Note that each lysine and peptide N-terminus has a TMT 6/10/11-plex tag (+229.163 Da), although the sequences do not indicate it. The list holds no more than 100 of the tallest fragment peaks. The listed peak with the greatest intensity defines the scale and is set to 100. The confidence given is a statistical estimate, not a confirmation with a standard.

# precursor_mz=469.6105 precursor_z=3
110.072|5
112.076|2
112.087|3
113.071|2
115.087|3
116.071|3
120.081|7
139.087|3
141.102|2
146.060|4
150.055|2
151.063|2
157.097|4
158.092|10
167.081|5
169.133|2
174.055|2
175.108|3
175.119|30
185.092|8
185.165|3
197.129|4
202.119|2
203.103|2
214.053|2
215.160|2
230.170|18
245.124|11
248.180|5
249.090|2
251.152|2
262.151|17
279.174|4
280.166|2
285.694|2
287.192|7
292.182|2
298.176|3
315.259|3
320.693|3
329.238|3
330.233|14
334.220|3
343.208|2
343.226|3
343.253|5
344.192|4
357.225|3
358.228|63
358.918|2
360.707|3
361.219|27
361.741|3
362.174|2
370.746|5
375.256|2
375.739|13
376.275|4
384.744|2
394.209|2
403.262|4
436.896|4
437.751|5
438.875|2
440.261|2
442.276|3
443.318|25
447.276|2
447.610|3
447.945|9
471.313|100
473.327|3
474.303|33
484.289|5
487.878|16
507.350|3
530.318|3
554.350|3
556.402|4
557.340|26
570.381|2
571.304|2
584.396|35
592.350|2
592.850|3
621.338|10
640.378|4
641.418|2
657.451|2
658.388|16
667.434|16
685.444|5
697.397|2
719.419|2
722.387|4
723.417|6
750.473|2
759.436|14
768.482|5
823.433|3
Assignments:
R-NH3 immonium 112.087
y1-NH3 158.092
int TT-CO 175.108
y1 175.119
int TT-H2O 185.092
int TT 203.103
whole tag 230.170
y2-NH3 245.124
int TM(ox) 249.090
y2 262.151
b1 287.192
a2 330.233
y3-H2O 343.208
y3-NH3 344.192
b2 358.228
y3 361.219
int TM(ox)L 362.174
a3 443.318
b3 471.313
y4 474.303
a4 556.402
y5-CH4SO 557.340
b4 584.396
y5 621.338
a5 657.451
y6-CH4SO 658.388
b5-H2O 667.434
b5 685.444
y6 722.387
y7-CH4SO 759.436
b6-H2O 768.482
y7 823.433
Assignment: GAILTTM(ox)LVSR, secure
Elemental formula: C58[13C]4H112N15[15N]O18S; Monoisotopic mass: 1405.8166 Da; Error: -4.9 ppm; Backbone bonds with an ion: 10 of 10

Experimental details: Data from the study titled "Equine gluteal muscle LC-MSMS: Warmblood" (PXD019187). This sample is of Equus caballus origin. Experimental condition: strain: Warmblood; material: gluteus medius muscle; mixed groups: myofibrillar myopathy and control horses in one TMT10 set; extract: RIPA buffer protein extract, tryptic peptides. Protease: trypsin. Instrument for these spectra: Q Exactive HF.